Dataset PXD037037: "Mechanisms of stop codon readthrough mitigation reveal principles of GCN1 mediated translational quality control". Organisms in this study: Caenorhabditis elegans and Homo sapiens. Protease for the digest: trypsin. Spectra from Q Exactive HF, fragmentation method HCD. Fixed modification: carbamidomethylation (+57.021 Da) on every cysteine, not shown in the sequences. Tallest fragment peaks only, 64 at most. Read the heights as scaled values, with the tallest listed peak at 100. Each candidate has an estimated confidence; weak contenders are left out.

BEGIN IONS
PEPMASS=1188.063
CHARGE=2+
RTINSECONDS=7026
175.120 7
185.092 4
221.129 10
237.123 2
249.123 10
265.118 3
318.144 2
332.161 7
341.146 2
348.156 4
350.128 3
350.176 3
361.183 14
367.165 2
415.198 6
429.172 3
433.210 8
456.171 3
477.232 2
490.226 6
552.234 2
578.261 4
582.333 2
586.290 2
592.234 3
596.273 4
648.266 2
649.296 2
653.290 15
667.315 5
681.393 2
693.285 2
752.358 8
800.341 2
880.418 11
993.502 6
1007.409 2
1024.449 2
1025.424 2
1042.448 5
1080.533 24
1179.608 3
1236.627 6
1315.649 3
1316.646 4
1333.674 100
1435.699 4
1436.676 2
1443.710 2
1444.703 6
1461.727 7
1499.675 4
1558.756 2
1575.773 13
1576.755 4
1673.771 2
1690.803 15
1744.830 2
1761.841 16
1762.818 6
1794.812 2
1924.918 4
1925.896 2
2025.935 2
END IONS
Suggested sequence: TFTTYADNQPGVSIQVYEGER (99%)
Modifications: none | Chemical formula: C104H155N27O37 | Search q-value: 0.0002
Peak assignments:
- 175.12: y1
- 221.13: a2
- 237.12: internal TY-CO
- 249.12: b2
- 265.12: internal TY
- 332.16: b3-H2O
- 361.18: y3
- 429.17: internal ADNQ
- 433.21: b4-H2O
- 490.23: y4
- 596.27: b5-H2O
- 653.29: y5
- 667.32: b6-H2O
- 752.36: y6
- 800.34: b7
- 880.42: y7
- 993.50: y8
- 1025.42: b9-NH3
- 1042.45: b9
- 1080.53: y9
- 1179.61: y10
- 1236.63: y11
- 1316.65: y12-NH3
- 1333.67: y12
- 1444.70: y13-NH3
- 1461.73: y13
- 1558.76: y14-NH3
- 1575.77: y14
- 1673.77: y15-NH3
- 1690.80: y15
- 1744.83: y16-NH3
- 1761.84: y16
- 1924.92: y17